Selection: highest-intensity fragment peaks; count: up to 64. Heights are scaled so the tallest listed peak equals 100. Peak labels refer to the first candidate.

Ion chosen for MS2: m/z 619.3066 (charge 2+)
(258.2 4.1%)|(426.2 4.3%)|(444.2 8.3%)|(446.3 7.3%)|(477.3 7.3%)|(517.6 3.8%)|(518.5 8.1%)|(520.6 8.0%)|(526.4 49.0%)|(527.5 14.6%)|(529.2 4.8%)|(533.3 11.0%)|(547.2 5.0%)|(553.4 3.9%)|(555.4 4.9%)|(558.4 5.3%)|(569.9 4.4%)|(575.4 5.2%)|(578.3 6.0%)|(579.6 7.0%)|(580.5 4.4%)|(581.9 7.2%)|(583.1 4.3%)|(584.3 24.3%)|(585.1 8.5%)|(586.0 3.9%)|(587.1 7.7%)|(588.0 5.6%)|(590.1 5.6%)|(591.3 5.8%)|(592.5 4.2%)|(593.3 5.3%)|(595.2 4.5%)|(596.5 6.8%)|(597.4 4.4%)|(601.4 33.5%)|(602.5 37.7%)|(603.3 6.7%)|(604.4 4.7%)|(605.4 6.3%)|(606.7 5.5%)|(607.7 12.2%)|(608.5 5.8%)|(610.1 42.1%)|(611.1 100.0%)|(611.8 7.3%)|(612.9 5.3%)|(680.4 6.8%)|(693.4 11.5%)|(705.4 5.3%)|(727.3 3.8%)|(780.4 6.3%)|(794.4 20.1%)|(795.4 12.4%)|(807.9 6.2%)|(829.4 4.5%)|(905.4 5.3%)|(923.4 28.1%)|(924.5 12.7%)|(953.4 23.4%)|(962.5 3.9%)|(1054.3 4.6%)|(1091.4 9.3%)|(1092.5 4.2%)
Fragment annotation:
526.4: y9(2+)
610.1: precursor-H2O(2+)
923.4: y8
794.4: y7
924.5: y8 13C
795.4: y7 13C
533.3: y5
1091.4: b10
444.2: b4
446.3: y4
680.4: y6
705.4: b6
558.4: b5
905.4: y8-H2O
426.2: b4-H2O
1092.5: b10 13C
962.5: b9
First choice: GEKENFSGLEK (99%)
PTMs: none
Intensity explained: 33%
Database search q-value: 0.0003

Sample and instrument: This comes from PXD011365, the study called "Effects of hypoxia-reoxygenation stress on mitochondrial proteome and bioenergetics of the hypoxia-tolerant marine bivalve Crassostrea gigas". This one is from Magallana gigas. Digested with trypsin. Fragmented by CID. Expect fragment mass errors of up to 0.5 m/z.